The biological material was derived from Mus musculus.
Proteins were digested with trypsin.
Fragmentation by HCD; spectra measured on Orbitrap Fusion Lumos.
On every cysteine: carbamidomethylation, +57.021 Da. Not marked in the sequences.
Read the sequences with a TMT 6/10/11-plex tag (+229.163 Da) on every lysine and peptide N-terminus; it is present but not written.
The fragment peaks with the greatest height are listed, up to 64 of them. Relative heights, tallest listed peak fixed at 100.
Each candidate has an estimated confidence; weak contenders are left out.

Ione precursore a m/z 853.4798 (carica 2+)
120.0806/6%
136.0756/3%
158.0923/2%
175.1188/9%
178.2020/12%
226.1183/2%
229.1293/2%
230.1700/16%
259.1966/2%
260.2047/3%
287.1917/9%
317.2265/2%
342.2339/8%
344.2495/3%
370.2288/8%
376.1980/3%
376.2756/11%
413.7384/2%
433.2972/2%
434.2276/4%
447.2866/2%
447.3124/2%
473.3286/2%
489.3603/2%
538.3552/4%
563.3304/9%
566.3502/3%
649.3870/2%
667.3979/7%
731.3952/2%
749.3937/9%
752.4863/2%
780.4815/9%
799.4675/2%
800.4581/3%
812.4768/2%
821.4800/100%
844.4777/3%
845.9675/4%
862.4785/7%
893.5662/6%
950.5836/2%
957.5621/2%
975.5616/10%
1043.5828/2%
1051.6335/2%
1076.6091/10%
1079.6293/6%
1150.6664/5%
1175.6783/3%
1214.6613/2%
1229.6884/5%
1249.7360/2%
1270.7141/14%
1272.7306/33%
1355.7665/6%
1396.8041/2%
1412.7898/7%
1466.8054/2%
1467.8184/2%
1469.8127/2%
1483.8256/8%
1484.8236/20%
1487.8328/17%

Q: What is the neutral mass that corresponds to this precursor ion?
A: 1704.945 Da, calculated as (m/z − 1.00728) × 2.

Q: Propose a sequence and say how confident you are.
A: GM[+15.9949]PVTLIGEAVFAR
Conf.: high, 99%
Next best: n/a

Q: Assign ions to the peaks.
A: y1 at 175.1188, y5 at 563.3304, y7 at 749.3937, y8 at 862.4785, y9 at 975.5616, y10 at 1076.6091, y11 at 1175.6783, y12 at 1272.7306, b1 at 287.1917, b2 at 434.2276, b5 at 731.3952, b6 at 844.4777, b7 at 957.5621, b10 at 1214.6613, y1-NH3 at 158.0923, y2-NH3 at 229.1293, y3-NH3 at 376.1980, y13-CH4SO at 1355.7665, b2-CH4SO at 370.2288, b4-CH4SO at 566.3502, b5-CH4SO at 667.3979, b6-CH4SO at 780.4815, b7-CH4SO at 893.5662, b8-CH4SO at 950.5836, b9-CH4SO at 1079.6293, b10-CH4SO at 1150.6664, b11-CH4SO at 1249.7360, b12-CH4SO at 1396.8041, a1 at 259.1966, precursor-CH4SO++ at 821.4800, imm(F) at 120.0806, whole tag at 230.1700